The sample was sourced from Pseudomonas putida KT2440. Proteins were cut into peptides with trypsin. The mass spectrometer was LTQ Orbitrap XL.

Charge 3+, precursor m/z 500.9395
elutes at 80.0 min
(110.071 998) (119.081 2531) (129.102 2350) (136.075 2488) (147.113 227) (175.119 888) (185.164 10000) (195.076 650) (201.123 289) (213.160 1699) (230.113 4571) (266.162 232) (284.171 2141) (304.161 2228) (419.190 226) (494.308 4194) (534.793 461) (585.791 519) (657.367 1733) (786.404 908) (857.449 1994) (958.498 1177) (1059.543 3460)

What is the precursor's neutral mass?
Applying (m/z − 1.00728) × 3 yields 1499.797 Da.

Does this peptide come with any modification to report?
No modifications to list.

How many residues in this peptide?
Residue count: 13.

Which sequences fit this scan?
VITQTTAEYPLHK
Chance of being right: 0.99

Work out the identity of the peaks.
147.113 = y1, 284.171 = y2, 494.308 = y4, 657.367 = y5, 857.449 = y7, 958.498 = y8, 1059.543 = y9, 213.160 = b2, 129.102 = y1-H2O, 266.162 = y2-H2O, 585.791 = y10-NH3 2+, 185.164 = a2, 230.113 = internal-TQ, 110.071 = imm H, 136.075 = imm Y

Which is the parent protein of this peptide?
Iron ABC transporter, periplasmic iron-binding protein (PP_4881, Q88DE5), residues 285 to 297.